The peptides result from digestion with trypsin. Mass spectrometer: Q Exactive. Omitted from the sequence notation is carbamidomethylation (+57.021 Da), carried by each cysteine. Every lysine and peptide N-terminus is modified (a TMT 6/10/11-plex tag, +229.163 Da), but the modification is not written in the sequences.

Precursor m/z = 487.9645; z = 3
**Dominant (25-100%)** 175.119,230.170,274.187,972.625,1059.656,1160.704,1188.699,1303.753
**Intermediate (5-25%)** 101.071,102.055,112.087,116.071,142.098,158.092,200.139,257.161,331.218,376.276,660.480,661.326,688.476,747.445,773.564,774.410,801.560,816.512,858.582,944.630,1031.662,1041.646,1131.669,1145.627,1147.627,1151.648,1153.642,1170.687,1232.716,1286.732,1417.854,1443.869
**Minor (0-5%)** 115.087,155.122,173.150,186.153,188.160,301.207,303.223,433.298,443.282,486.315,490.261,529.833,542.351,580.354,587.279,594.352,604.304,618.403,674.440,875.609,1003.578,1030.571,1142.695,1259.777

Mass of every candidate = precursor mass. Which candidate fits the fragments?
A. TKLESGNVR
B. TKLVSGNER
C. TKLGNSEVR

Answer: C, TKLGNSEVR. How many b and y ions match? 9 for A, 7 for B and 14 for C.

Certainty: 99%
Ion assignments: [(274.187, "y2"), (1188.699, "b7"), (175.119, "y1"), (1160.704, "a7"), (230.170, "tag ion"), (1059.656, "b6"), (972.625, "b5"), (1031.662, "a6"), (158.092, "y1-NH3"), (661.326, "y6"), (257.161, "y2-NH3"), (688.476, "b2"), (1041.646, "b6-H2O"), (774.410, "y7"), (858.582, "b4"), (112.087, "imm. R-NH3"), (102.055, "imm. E"), (1131.669, "y8"), (773.564, "a3"), (660.480, "a2"), (1170.687, "b7-H2O"), (801.560, "b3"), (331.218, "b1"), (944.630, "a5"), (303.223, "a1"), (490.261, "y4"), (604.304, "y5"), (587.279, "y5-NH3")]